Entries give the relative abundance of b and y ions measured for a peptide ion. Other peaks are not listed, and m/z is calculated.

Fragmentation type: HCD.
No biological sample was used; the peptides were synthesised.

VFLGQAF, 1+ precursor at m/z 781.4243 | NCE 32
• 166.086 → 25.0 "y1"
• 237.123 → 16.0 "y2"
• 247.144 → 100.0 "b2"
• 360.228 → 23.0 "b3"
• 365.182 → 10.0 "y3"
• 417.250 → 11.0 "b4"
• 422.203 → 6.0 "y4"
• 535.287 → 8.0 "y5"
• 545.308 → 13.0 "b5"
• 616.345 → 9.0 "b6"
• 682.356 → 2.0 "y6"

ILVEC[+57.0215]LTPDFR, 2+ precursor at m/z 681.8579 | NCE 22
• 175.119 → 5.9 "y1"
• 227.175 → 94.1 "b2"
• 322.187 → 35.3 "y2"
• 326.244 → 31.4 "b3"
• 437.214 → 2.0 "y3"
• 454.718 → 11.8 "y7^2"
• 455.286 → 19.6 "b4"
• 519.240 → 9.8 "y8^2"
• 534.267 → 100.0 "y4"
• 568.774 → 54.9 "y9^2"
• 615.317 → 17.7 "b5"
• 625.316 → 11.8 "y10^2"
• 635.315 → 66.7 "y5"
• 728.401 → 21.6 "b6"
• 748.399 → 33.3 "y6"
• 829.449 → 23.5 "b7"
• 908.429 → 47.1 "y7"
• 1037.472 → 62.7 "y8"
• 1041.529 → 5.9 "b9"
• 1136.541 → 51.0 "y9"
• 1249.625 → 3.9 "y10"

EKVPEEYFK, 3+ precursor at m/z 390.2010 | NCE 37
• 147.113 → 100.0 "y1"
• 258.145 → 13.4 "b2"
• 294.181 → 86.6 "y2"
• 357.213 → 35.8 "b3"
• 406.695 → 1.5 "y6^2"
• 454.266 → 3.0 "b4"
• 457.245 → 25.4 "y3"
• 586.287 → 11.9 "y4"
• 715.330 → 4.5 "y5"
• 812.383 → 3.0 "y6"

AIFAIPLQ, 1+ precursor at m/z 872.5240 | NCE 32
• 147.076 → 30.0 "y1"
• 185.128 → 10.0 "b2"
• 260.160 → 14.0 "y2"
• 332.197 → 89.0 "b3"
• 357.213 → 87.0 "y3"
• 403.234 → 100.0 "b4"
• 470.297 → 6.0 "y4"
• 516.318 → 4.0 "b5"
• 613.371 → 3.0 "b6"

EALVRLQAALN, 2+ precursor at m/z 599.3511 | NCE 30
• 133.061 → 95.0 "y1"
• 201.087 → 21.0 "b2"
• 246.145 → 55.0 "y2"
• 314.171 → 9.0 "b3"
• 317.182 → 5.0 "y3"
• 388.219 → 5.0 "y4"
• 405.745 → 4.0 "b7^2"
• 413.239 → 3.0 "b4"
• 441.264 → 23.0 "b8^2"
• 476.782 → 17.0 "b9^2"
• 533.324 → 2.0 "b10^2"
• 569.341 → 8.0 "b5"
• 682.425 → 5.0 "b6"
• 785.463 → 11.0 "y7"
• 810.483 → 23.0 "b7"
• 881.520 → 23.0 "b8"
• 884.531 → 11.0 "y8"
• 952.557 → 100.0 "b9"
• 997.615 → 9.0 "y9"
• 1065.641 → 51.0 "b10"

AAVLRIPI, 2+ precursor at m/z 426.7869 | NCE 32
• 132.102 → 4.0 "y1"
• 143.081 → 23.0 "b2"
• 229.155 → 46.0 "y2"
• 242.150 → 7.0 "b3"
• 256.171 → 2.0 "b5^2"
• 342.239 → 3.0 "y3"
• 355.750 → 2.0 "y6^2"
• 498.340 → 30.0 "y4"
• 511.335 → 34.0 "b5"
• 611.424 → 100.0 "y5"
• 624.419 → 10.0 "b6"
• 710.492 → 72.0 "y6"
• 721.472 → 4.0 "b7"
• 781.529 → 16.0 "y7"

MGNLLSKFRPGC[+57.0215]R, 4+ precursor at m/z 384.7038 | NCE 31
• 175.119 → 10.0 "y1"
• 303.112 → 5.0 "b3"
• 323.166 → 2.0 "y5^2"
• 336.512 → 3.0 "y8^3"
• 372.707 → 5.0 "b7^2"
• 374.206 → 3.0 "y9^3"
• 396.700 → 22.0 "y6^2"
• 411.901 → 5.0 "y10^3"
• 416.196 → 2.0 "b4"
• 449.915 → 2.0 "y11^3"
• 460.748 → 18.0 "y7^2"
• 468.922 → 5.0 "y12^3"
• 489.224 → 15.0 "y4"
• 504.264 → 100.0 "y8^2"
• 560.806 → 76.0 "y9^2"
• 617.348 → 30.0 "y10^2"